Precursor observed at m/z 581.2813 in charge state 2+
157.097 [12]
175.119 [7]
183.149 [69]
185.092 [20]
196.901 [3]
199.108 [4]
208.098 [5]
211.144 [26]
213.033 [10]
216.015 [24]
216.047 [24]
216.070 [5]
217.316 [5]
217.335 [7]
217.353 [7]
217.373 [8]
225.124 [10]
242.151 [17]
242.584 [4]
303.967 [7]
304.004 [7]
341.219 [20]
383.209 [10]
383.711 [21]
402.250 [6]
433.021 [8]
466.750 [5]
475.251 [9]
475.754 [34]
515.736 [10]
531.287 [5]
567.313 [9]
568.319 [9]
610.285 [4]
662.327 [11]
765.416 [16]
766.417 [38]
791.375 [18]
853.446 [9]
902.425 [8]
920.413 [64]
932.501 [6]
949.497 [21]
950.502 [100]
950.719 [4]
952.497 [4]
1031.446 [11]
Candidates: {"LQEEMENLR": "very strong"}
Modifications: none
Theoretical neutral mass: 1160.5496 Da
Mass error: -1.3 ppm
Backbone bonds with an ion: 6 of 8
Species: Danio rerio
Interpreted peaks:
* 175.119 = y1
* 402.250 = y3
* 531.287 = y4
* 662.327 = y5
* 791.375 = y6
* 920.413 = y7
* 242.151 = b2
* 1031.446 = y8-NH3
* 515.736 = y8-H2O²⁺
* 225.124 = b2-NH3

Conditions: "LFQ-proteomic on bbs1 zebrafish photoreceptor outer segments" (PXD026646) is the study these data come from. The specimen is from Danio rerio. Experimental condition: material: photoreceptor outer segments (retina); genotype: bbs1 knockout; time: adult, 5 months; extract: sucrose gradient enriched outer segments. Digestion was done with trypsin. Fragmentation by HCD; spectra measured on Q Exactive HF.